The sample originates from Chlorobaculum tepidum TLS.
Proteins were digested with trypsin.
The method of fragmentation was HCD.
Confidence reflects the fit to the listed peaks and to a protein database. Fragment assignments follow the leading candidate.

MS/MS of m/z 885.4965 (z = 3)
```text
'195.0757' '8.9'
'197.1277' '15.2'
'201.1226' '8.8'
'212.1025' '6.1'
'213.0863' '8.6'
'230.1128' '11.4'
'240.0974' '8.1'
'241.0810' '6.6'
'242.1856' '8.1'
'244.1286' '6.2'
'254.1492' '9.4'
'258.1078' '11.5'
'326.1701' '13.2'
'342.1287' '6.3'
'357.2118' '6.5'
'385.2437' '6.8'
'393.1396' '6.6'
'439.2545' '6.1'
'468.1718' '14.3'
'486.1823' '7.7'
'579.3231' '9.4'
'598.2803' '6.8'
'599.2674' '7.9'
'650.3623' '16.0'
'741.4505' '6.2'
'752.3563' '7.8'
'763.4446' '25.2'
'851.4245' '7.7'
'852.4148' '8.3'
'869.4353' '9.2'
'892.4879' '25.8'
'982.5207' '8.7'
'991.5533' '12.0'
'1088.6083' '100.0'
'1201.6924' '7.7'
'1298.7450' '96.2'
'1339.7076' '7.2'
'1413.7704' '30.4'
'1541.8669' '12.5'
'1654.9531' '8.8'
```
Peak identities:
* 1088.6083 = y10
* 1298.7450 = y12
* 1413.7704 = y13
* 892.4879 = y8
* 763.4446 = y7
* 650.3623 = y6
* 197.1277 = int(PV)
* 326.1701 = int(DPL)
* 1541.8669 = y14
* 991.5533 = y9
* 258.1078 = b2
* 230.1128 = a2
* 579.3231 = y5
* 869.4353 = b9-H2O
* 1654.9531 = y15
* 201.1226 = int(TV)
* 982.5207 = b10-H2O
* 213.0863 = int(DP)
* 242.1856 = int(LK)
* 240.0974 = b2-H2O
* 599.2674 = b6-NH3
* 486.1823 = b5-NH3
* 1201.6924 = y11
* 1339.7076 = b13-NH3
* 598.2803 = b6-H2O
* 385.2437 = int(IATV)
* 241.0810 = b2-NH3
* 357.2118 = int(LKD)
* 342.1287 = b3-NH3
* 244.1286 = int(KD)
* 439.2545 = int(LPVE)
First choice: QETSGIATVILKDPLPVELASGLFR
Conf.: confident
Other possibilities: none found
Mods: none
Chemical formula: C120H200N30O37
Monoisotopic mass: 2653.4691 Da
Precursor error: -0.5 ppm
Explained intensity: 87%
Backbone bonds with an ion: 12 of 24
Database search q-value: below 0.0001
From protein: Aminopeptidase P (pepP, Q8KC18)
Position in protein: 72-96
Observed mass: 2653.468 Da
Stretches of unproven order: Q1-E2, T3-I10, S21-R25